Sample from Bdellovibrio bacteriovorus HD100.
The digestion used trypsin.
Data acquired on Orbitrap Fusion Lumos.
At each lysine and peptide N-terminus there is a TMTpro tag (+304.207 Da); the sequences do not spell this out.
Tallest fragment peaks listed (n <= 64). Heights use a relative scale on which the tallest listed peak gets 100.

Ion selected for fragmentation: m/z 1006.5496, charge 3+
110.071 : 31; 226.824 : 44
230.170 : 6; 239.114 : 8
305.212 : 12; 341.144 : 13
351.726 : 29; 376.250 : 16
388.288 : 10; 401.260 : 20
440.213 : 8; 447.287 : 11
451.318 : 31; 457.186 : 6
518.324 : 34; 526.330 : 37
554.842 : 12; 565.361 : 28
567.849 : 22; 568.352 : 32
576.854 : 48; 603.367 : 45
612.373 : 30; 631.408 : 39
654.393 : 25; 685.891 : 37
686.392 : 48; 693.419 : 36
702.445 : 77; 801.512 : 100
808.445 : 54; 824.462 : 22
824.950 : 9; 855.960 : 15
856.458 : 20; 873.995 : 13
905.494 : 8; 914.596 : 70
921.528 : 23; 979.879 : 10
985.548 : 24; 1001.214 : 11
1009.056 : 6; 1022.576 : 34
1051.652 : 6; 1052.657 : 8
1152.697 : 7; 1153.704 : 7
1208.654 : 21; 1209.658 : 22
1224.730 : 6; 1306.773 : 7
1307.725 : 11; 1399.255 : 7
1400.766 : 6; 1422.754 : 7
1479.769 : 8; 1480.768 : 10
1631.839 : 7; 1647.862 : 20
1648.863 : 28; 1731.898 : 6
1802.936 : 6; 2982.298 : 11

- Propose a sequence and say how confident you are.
  AAAIAVIHTAM(+15.99)PAGDVWTIDQNK
Confidence: 99%
Next best: -

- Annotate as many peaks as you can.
  110.071: Imm-H, 239.114: int(HT), 305.212: whole tag, 341.144: int(PAGD), 376.250: b(1), 440.213: int(PAGDV), 447.287: b(2), 451.318: y(1), 457.186: int(HTAM(+15.99)), 518.324: b(3), 526.330: b(8)++, 565.361: y(2), 567.849: b(9)-H2O++, 576.854: b(9)++, 603.367: b(10)-H2O++, 612.373: b(10)++, 631.408: b(4), 685.891: b(11)++, 686.392: b(11)++ iso1, 693.419: y(3), 702.445: b(5), 801.512: b(6), 808.445: y(4), 855.960: b(15)++, 856.458: b(15)++ iso1, 905.494: b(16)++, 914.596: b(7), 921.528: y(5), 1022.576: y(6), 1051.652: b(8), 1152.697: b(9), 1153.704: b(9) iso1, 1208.654: y(7), 1209.658: y(7) iso1, 1306.773: b(11)-CH4SO, 1307.725: y(8), 1422.754: y(9), 1479.769: y(10), 1480.768: y(10) iso1, 1647.862: y(12), 1648.863: y(12) iso1

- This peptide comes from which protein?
  Fimbrial protein pilA (pilA, Q6MNG6), residues 158 to 180.

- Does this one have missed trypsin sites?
  There are none.

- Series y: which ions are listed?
  y1, y2, y3, y4, y5, y6, y7, y8, y9, y10 and y12.

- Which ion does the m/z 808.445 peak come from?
  At m/z 808.445 the ion is y(4), which denotes the last 4 residues (DQNK), charge 1+.